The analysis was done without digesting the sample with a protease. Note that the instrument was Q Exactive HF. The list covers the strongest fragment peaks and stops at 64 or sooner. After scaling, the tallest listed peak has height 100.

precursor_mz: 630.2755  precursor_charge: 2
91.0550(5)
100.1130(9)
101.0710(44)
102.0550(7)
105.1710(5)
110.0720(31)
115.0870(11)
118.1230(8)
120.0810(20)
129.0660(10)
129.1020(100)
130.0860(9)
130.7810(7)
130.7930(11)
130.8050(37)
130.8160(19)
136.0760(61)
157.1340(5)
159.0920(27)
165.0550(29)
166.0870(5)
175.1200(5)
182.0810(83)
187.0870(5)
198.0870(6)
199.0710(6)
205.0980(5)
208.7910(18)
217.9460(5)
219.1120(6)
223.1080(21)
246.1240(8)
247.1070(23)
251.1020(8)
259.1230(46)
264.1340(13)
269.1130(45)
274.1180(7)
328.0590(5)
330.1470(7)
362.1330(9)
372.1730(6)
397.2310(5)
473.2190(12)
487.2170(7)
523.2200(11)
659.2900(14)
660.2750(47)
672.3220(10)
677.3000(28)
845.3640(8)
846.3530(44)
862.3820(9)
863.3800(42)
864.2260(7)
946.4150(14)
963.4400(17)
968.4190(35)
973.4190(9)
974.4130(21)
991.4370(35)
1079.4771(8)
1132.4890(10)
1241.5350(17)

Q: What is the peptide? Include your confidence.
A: QYNRDWQSY
Assignment confidence: secure, 99%

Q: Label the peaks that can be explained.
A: 101.0710 [a1]; 136.0760 [Y immonium]; 159.0920 [W immonium]; 182.0810 [y1]; 251.1020 [y2-H2O]; 264.1340 [a2]; 269.1130 [y2]; 274.1180 [b2-H2O]; 330.1470 [b5-H2O(2+)]; 487.2170 [b7-H2O(2+)]; 659.2900 [b5-H2O]; 660.2750 [b5-NH3]; 677.3000 [b5]; 845.3640 [b6-H2O]; 846.3530 [b6-NH3]; 863.3800 [b6]; 963.4400 [a7]; 968.4190 [y7]; 973.4190 [b7-H2O]; 974.4130 [b7-NH3]; 991.4370 [b7]

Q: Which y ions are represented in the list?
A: y1, y2 and y7.